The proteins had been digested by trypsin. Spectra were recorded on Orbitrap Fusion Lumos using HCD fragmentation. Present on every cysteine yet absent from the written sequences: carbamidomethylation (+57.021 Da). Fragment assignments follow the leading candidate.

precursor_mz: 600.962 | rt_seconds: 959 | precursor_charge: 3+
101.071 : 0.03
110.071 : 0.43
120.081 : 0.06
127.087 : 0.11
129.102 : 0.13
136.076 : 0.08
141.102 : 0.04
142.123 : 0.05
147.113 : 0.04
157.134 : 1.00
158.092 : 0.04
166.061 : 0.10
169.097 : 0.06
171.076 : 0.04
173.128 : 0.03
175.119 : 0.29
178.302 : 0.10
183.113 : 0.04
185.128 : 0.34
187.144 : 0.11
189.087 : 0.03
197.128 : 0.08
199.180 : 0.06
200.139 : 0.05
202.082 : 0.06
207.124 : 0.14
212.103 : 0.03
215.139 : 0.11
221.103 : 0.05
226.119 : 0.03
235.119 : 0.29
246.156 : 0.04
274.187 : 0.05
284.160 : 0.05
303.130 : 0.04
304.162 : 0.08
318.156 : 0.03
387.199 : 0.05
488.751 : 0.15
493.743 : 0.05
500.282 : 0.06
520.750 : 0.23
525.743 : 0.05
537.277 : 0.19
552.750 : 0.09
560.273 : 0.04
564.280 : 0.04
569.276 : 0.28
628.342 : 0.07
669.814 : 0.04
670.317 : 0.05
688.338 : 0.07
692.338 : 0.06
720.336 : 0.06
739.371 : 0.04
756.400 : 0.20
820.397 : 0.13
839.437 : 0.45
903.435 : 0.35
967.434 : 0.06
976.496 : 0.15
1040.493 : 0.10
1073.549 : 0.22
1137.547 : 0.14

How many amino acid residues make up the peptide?
Number of residues: 15.

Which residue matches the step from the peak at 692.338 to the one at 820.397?
Spacing 128.059 -> glutamine (Q), residue mass 128.059.

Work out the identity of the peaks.
ion	m/z
y1 +R	175.119
y2 +E	304.162
y4 +LM[Oxidation]	564.280
y5 +Q	692.338
y6 +Q	820.397
y7 +M[Oxidation]	967.434
y8²⁺ +H	552.750
b2 +AI	185.128
y1-NH3	158.092
y3-CH4SO	387.199
y4-CH4SO	500.282
y5-CH4SO	628.342
y6-CH4SO	756.400
y7-CH4SO	903.435
y8-CH4SO	1040.493
y8-CH4SO²⁺	520.750
y9-CH4SO	1137.547
a2	157.134
internal-TSN	303.130
immonium Q	101.071
immonium H	110.071

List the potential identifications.
1. AIITSNPHM[Oxidation]QQLM[Oxidation]ER - 0.99

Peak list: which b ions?
b2.